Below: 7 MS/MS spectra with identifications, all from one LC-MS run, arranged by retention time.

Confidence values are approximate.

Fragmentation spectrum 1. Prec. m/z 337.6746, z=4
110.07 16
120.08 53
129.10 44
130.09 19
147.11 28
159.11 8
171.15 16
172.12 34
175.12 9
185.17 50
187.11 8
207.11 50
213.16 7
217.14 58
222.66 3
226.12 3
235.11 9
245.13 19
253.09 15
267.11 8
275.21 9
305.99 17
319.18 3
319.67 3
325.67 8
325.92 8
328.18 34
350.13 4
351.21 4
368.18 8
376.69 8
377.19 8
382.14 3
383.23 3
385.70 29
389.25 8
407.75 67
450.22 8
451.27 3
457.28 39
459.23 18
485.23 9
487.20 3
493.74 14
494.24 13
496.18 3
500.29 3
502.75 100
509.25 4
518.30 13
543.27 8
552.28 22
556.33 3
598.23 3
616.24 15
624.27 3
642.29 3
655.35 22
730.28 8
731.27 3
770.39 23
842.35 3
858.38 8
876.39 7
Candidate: MLVSFDHENKK
Match probability: 99%
Ion assignments: 147.11 (y1) | 275.21 (y2) | 389.25 (y3) | 518.30 (y4) | 655.35 (y5) | 328.18 (y5^2) | 770.39 (y6) | 385.70 (y6^2) | 459.23 (y7^2) | 502.75 (y8^2) | 552.28 (y9^2) | 245.13 (b2) | 129.10 (y1-H2O) | 130.09 (y1-NH3) | 500.29 (y4-H2O) | 319.18 (y5-H2O^2) | 319.67 (y5-NH3^2) | 376.69 (y6-H2O^2) | 377.19 (y6-NH3^2) | 450.22 (y7-H2O^2) | 493.74 (y8-H2O^2) | 494.24 (y8-NH3^2) | 543.27 (y9-H2O^2) | 217.14 (a2) | 159.11 (internal VS-CO) | 185.17 (internal LV-CO) | 187.11 (internal VS) | 207.11 (internal SF-CO) | 213.16 (internal LV) | 235.11 (internal SF) | 253.09 (internal DH) | 267.11 (internal HE) | 350.13 (internal SFD) | 382.14 (internal DHE) | 487.20 (internal SFDH) | 496.18 (internal DHEN) | 509.25 (internal HENK) | 110.07 (imm H) | 120.08 (imm F)

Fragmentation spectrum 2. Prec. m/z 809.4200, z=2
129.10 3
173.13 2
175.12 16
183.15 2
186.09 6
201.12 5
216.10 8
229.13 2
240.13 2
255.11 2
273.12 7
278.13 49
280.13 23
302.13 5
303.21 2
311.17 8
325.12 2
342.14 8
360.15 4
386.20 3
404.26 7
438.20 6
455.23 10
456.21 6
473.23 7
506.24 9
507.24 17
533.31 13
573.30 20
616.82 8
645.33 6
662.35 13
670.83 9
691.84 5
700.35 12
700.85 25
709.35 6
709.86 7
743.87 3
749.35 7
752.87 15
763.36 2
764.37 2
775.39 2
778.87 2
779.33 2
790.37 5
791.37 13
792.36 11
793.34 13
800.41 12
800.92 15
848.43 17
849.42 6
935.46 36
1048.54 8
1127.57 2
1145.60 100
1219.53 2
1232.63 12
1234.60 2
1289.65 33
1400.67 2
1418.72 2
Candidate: LSQGSPLSWEETKR
Match probability: 99%
Ion assignments: 175.12 (y1) | 303.21 (y2) | 404.26 (y3) | 533.31 (y4) | 662.35 (y5) | 848.43 (y6) | 935.46 (y7) | 1048.54 (y8) | 1145.60 (y9) | 573.30 (y9^2) | 1232.63 (y10) | 616.82 (y10^2) | 1289.65 (y11) | 645.33 (y11^2) | 709.35 (y12^2) | 752.87 (y13^2) | 201.12 (b2) | 386.20 (b4) | 473.23 (b5) | 1400.67 (y12-NH3) | 700.35 (y12-H2O^2) | 700.85 (y12-NH3^2) | 743.87 (y13-H2O^2) | 311.17 (b3-H2O) | 455.23 (b5-H2O) | 456.21 (b5-NH3) | 173.13 (a2) | 800.41 (prec-H2O^2) | 186.09 (internal QG) | 216.10 (internal SQ) | 255.11 (internal SQG-H2O) | 273.12 (internal SQG) | 360.15 (internal SQGS) | 709.86 (y12^2 isotope) | 800.92 (prec-H2O^2 isotope)

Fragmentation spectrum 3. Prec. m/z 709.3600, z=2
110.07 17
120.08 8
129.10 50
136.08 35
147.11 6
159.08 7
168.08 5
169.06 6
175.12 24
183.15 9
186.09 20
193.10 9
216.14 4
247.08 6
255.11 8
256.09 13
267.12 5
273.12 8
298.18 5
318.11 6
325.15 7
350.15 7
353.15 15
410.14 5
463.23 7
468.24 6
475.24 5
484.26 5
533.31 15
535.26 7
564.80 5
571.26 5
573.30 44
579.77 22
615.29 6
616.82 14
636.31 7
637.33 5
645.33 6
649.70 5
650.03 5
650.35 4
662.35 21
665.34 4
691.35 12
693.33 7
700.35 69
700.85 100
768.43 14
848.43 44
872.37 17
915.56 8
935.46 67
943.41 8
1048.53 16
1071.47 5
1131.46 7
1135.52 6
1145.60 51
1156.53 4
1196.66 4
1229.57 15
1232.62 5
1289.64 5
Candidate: QGSPLSWEETKR
Match probability: 99%
Ion assignments: 175.12 (y1) | 533.31 (y4) | 662.35 (y5) | 848.43 (y6) | 935.46 (y7) | 468.24 (y7^2) | 1145.60 (y9) | 573.30 (y9^2) | 1232.62 (y10) | 616.82 (y10^2) | 1289.64 (y11) | 645.33 (y11^2) | 186.09 (b2) | 273.12 (b3) | 168.08 (b2-H2O) | 169.06 (b2-NH3) | 255.11 (b3-H2O) | 256.09 (b3-NH3) | 353.15 (b4-NH3) | 700.35 (prec-H2O^2) | 700.85 (prec-NH3^2) | 298.18 (internal SPL) | 484.26 (internal PLSW)

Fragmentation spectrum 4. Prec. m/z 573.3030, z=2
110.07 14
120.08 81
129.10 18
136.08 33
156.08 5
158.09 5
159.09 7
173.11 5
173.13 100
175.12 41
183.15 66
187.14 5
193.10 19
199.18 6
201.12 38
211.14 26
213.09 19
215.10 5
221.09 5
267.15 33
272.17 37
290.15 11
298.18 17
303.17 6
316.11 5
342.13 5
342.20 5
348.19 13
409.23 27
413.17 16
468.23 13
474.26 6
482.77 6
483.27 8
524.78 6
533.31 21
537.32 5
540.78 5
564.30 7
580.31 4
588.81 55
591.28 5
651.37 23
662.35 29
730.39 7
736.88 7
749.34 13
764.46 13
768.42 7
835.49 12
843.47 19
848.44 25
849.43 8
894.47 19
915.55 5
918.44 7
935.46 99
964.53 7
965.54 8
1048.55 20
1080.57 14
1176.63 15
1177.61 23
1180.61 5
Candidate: PLSWEETKR
Match probability: 99%
Ion assignments: 175.12 (y1) | 533.31 (y4) | 662.35 (y5) | 848.44 (y6) | 935.46 (y7) | 468.23 (y7^2) | 1048.55 (y8) | 524.78 (y8^2) | 211.14 (b2) | 298.18 (b3) | 158.09 (y1-NH3) | 918.44 (y7-NH3) | 183.15 (a2) | 564.30 (prec-H2O^2) | 159.09 (imm W)

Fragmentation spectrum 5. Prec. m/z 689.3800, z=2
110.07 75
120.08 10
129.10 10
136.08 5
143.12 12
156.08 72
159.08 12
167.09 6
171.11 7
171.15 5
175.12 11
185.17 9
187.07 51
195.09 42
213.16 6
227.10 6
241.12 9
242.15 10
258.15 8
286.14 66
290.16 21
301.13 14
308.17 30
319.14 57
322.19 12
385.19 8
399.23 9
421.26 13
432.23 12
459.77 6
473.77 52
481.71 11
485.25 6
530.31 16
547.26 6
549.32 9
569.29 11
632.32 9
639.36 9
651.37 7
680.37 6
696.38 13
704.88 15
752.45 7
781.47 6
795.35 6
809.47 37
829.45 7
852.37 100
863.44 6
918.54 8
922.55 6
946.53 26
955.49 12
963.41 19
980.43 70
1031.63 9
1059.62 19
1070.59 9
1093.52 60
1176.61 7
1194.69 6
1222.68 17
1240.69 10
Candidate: HGILQFLHIYH
Match probability: 99%
Ion assignments: 156.08 (y1) | 319.14 (y2) | 432.23 (y3) | 569.29 (y4) | 1070.59 (y8) | 1240.69 (y10) | 195.09 (b2) | 308.17 (b3) | 421.26 (b4) | 549.32 (b5) | 696.38 (b6) | 809.47 (b7) | 946.53 (b8) | 473.77 (b8^2) | 1059.62 (b9) | 530.31 (b9^2) | 1222.68 (b10) | 301.13 (y2-H2O) | 290.16 (b3-H2O) | 167.09 (a2) | 781.47 (a7) | 918.54 (a8) | 1194.69 (a10) | 680.37 (prec-H2O^2) | 143.12 (internal GI-CO) | 171.11 (internal GI) | 242.15 (internal LQ) | 110.07 (imm H) | 120.08 (imm F) | 136.08 (imm Y)

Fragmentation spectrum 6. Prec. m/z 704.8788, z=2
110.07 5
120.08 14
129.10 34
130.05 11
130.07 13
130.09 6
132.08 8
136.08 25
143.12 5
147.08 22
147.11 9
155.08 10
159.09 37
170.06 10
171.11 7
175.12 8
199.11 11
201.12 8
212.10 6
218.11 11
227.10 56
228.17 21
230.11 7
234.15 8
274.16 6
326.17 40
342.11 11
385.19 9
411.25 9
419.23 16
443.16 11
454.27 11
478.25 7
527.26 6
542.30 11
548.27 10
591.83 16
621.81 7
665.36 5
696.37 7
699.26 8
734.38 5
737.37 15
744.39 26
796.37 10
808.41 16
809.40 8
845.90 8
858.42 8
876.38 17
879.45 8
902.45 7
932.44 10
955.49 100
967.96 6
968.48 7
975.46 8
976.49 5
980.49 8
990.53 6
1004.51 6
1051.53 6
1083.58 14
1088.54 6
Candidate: PEVKPNPVEGGASK
Match probability: 99%
Ion assignments: 147.11 (y1) | 234.15 (y2) | 419.23 (y5) | 548.27 (y6) | 744.39 (y8) | 955.49 (y10) | 478.25 (y10^2) | 1083.58 (y11) | 542.30 (y11^2) | 591.83 (y12^2) | 227.10 (b2) | 326.17 (b3) | 454.27 (b4) | 665.36 (b6) | 990.53 (b9) | 129.10 (y1-H2O) | 130.09 (y1-NH3) | 199.11 (a2) | 696.37 (prec-NH3^2) | 212.10 (internal PN) | 228.17 (internal VK)

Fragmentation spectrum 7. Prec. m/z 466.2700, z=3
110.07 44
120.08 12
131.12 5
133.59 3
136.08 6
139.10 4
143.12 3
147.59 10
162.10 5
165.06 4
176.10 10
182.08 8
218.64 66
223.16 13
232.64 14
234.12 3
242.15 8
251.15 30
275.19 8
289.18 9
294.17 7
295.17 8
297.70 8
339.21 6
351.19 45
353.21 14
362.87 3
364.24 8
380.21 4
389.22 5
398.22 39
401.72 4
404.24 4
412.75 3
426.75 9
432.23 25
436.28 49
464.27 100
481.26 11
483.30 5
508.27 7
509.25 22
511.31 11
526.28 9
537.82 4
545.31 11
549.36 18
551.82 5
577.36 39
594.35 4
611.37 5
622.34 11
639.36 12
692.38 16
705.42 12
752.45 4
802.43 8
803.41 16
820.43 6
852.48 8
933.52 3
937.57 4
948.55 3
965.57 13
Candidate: RHGILQFLHIY
Match probability: 99%
Ion assignments: 182.08 (y1) | 295.17 (y2) | 432.23 (y3) | 545.31 (y4) | 692.38 (y5) | 820.43 (y6) | 933.52 (y7) | 294.17 (b2) | 147.59 (b2^2) | 351.19 (b3) | 176.10 (b3^2) | 464.27 (b4) | 232.64 (b4^2) | 577.36 (b5) | 289.18 (b5^2) | 705.42 (b6) | 353.21 (b6^2) | 852.48 (b7) | 426.75 (b7^2) | 965.57 (b8) | 551.82 (b9^2) | 803.41 (y6-NH3) | 948.55 (b8-NH3) | 436.28 (a4) | 549.36 (a5) | 937.57 (a8) | 223.16 (internal LH-CO) | 242.15 (internal LQ) | 251.15 (internal LH) | 364.24 (internal LHI) | 389.22 (internal LQF) | 398.22 (internal FLH) | 511.31 (internal FLHI) | 526.28 (internal QFLH) | 110.07 (imm H) | 120.08 (imm F) | 136.08 (imm Y)

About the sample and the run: Sample source (organism): Homo sapiens. The peptide ions were fragmented by HCD.